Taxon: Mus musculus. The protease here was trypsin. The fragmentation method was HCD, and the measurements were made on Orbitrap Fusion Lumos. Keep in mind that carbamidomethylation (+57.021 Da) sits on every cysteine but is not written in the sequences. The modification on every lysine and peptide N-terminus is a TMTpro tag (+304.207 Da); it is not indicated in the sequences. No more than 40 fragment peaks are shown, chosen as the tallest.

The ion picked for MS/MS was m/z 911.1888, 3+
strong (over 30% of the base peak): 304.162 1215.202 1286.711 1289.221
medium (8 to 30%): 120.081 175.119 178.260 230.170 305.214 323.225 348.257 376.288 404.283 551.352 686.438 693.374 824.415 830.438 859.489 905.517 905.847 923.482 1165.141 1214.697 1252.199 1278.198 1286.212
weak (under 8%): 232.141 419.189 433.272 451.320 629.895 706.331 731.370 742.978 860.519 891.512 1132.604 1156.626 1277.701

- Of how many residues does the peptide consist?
  Number of residues: 18.

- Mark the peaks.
  - y1 +R, 175.119
- y2 +E, 304.162
- y3 +D, 419.189
- y5 +MR, 706.331
- b1 +V, 404.283
- b2 +F, 551.352
- b6++, 629.895
- b7++ +L, 686.438
- b8++ +L, 742.978
- b16++, 1214.697
- a1, 376.288
- p-NH3+++, 905.517
- imm(F), 120.081
- whole tag, 305.214
- p-NH3+++ isotope, 905.847
- b16++ isotope, 1215.202

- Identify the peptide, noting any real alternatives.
  VFFKAGLLGLLEEMRDER
Estimated probability: 99%
Not ruled out: none in contention
Another precursor seems to contribute: TASEMVLADDNFSTIVAAVEEGR, charge 3, m/z 910.46; its peaks: y2 232.141, b4 693.374, y7 731.370, b5 824.415, y8 830.438, b6 923.482